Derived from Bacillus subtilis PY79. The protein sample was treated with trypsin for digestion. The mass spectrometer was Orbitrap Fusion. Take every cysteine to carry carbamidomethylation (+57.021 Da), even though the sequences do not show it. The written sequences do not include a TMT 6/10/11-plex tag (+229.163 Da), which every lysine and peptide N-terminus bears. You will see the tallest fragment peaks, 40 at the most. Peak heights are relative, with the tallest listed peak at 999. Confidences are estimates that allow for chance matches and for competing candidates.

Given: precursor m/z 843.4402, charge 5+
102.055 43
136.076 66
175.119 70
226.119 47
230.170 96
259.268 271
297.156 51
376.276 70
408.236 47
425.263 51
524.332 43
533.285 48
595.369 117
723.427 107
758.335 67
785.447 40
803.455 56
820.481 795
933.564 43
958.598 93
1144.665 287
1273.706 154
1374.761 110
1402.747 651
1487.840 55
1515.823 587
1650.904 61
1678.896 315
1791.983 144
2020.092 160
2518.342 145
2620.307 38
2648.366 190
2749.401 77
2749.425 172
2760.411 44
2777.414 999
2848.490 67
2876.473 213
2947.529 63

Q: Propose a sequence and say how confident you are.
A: EKIEADEELYLIDVREDEEVAEGM(+15.99)IPQAVHIR
Probability: 0.99

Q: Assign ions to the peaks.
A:
Imm-E 102.055
Imm-Y 136.076
y1 175.119
int. PQ 226.119
intact tag 230.170
int. PQA 297.156
y3-NH3 408.236
y3 425.263
y4 524.332
int. PQAVH 533.285
y5 595.369
y6 723.427
y7-NH3 803.455
y7 820.481
y8 933.564
b4 958.598
b6 1144.665
b7 1273.706
a8 1374.761
b8 1402.747
a9 1487.840
b9 1515.823
a10 1650.904
b10 1678.896
b11 1791.983
b13 2020.092
b18 2648.366
a19 2749.425
b19-NH3 2760.411
b19 2777.414
a20 2848.490
b20 2876.473
b21 2947.529

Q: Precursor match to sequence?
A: Error in ppm: -0.5 (calculated m/z 843.4406).

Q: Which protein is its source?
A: Putative sulfurtransferase YtwF (ytwF, O32072), residues 13 to 44.

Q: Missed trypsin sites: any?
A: 2 altogether: after K2 and R15.

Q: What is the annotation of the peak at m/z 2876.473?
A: Ion b20 is the peak at m/z 2876.473: the first 20 residues (EKIEADEELYLIDVREDEEV), charge 1+.